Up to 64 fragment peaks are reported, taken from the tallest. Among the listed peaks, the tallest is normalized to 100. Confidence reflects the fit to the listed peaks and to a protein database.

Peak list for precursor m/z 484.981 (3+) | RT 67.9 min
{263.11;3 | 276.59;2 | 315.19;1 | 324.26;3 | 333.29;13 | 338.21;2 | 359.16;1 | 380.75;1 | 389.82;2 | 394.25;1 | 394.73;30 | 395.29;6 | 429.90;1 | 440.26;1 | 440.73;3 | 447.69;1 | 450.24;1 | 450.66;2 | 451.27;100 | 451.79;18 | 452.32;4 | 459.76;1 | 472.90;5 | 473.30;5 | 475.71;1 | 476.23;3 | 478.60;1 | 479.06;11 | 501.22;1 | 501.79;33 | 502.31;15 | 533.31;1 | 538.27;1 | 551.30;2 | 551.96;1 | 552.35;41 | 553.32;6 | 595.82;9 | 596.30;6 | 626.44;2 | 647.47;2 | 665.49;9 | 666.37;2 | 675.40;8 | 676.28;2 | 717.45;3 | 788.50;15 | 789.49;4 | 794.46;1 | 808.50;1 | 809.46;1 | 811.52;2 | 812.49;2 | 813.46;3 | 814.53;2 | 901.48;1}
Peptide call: (tmtpro)-AAEVIITK(tmtpro)
Chance of being right: 55%
Also possible: (tmtpro)-LAGELITK(tmtpro) (confidence 45%)
The evidence is split between these peptides.
Observed mass: 1451.921 Da
Fragment ions (best match): 552.35 is y2, 501.79 is b7 2+, 394.73 is b5 2+, 451.79 is b6 2+, 788.50 is b5, 333.29 is y3 2+, 479.06 is parent-H2O 3+, 665.49 is y3, 675.40 is b4, 553.32 is y2 M+1, 789.49 is b5 M+1, 389.82 is y4 2+, 676.28 is b4 M+1, 666.37 is y3 M+1

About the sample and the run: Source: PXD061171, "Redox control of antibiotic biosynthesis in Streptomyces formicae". Species: Streptomyces formicae. Sample conditions: material: whole-cell biomass; medium: SFM agar; time: 5 days growth. Enzyme: trypsin. These are CID spectra acquired on Orbitrap Eclipse. Fragment tolerance: 0.5 m/z.